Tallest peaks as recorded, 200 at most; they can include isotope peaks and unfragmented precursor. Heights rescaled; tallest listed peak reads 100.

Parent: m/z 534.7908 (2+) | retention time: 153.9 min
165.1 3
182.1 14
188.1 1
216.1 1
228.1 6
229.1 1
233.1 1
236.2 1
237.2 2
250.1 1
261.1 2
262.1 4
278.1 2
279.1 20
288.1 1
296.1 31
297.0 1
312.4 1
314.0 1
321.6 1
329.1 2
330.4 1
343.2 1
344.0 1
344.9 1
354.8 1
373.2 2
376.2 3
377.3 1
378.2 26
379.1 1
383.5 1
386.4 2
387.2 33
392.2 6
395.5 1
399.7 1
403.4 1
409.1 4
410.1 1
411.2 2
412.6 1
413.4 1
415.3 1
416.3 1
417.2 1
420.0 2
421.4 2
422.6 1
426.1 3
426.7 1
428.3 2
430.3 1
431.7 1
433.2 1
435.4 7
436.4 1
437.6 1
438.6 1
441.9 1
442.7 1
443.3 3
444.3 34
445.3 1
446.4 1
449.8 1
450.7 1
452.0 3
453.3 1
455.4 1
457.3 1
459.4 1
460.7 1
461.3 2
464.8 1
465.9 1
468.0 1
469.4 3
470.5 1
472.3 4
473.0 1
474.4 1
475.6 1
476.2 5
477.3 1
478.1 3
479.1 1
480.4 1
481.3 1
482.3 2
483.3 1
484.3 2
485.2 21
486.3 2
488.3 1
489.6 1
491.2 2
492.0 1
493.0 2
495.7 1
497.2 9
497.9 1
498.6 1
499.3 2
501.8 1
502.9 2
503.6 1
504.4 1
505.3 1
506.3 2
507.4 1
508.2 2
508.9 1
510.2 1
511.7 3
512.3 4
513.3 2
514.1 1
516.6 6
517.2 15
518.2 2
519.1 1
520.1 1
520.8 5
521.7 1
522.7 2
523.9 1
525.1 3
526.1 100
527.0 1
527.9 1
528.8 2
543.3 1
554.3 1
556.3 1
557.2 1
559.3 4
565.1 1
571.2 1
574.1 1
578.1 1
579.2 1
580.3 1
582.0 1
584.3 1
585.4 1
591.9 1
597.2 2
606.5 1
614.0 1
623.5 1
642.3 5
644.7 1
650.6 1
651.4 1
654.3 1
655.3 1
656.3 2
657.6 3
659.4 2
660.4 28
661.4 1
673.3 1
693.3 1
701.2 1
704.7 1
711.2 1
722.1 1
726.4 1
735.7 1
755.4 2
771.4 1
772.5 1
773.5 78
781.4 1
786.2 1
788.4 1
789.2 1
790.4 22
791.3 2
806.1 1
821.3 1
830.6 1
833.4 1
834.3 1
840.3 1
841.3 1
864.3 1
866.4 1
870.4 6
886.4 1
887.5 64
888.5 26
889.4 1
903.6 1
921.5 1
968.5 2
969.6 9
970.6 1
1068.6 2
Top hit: [+229.1629]-LESTLNY
Conf.: 98%
Competing matches: none
PTMs: a TMT 6/10/11-plex tag on the N-terminus; Molecular formula: C45[13C]4H78N9[15N]O16; Theoretical neutral mass: 1067.5702 Da; Error: -2.9 ppm; Intensity explained: 54%; Backbone bonds with an ion: 5 of 6; From protein: Coatomer subunit beta' (Copb2, O35142); Position in protein: 263-269; Measured neutral mass: 1067.567 Da; Peptide ends: one end was not made by the enzyme
Fragment assignments: y1 182.1; y2-H2O 278.1; y2-NH3 279.1; y2 296.1; y3-NH3 392.2; y3 409.1; y3+i 410.1; a2 444.3; b2 472.3; precursor-H2O(2+) 526.1; b3 559.3; b4-H2O 642.3; b4 660.4; b4+i 661.4; b5-H2O 755.4; b5 773.5; b6-NH3 870.4; b6 887.5; b6+i 888.5

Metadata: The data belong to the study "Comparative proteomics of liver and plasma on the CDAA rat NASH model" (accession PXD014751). Species sampled: Rattus norvegicus. Liver homogenised, or plasma depleted of six abundant proteins; SDS denaturation, TCEP/iodoacetamide, acetone precipitation, trypsin/LysC digest, TMT labelling, high-pH reversed-phase fractionation into 8 fractions; nanoLC C18 75 cm, Orbitrap Fusion Lumos SPS-MS3. Digestion of the proteins employed trypsin. Which instrument and fragmentation? Orbitrap Fusion Lumos and CID. Fragment tolerance: 0.5 m/z.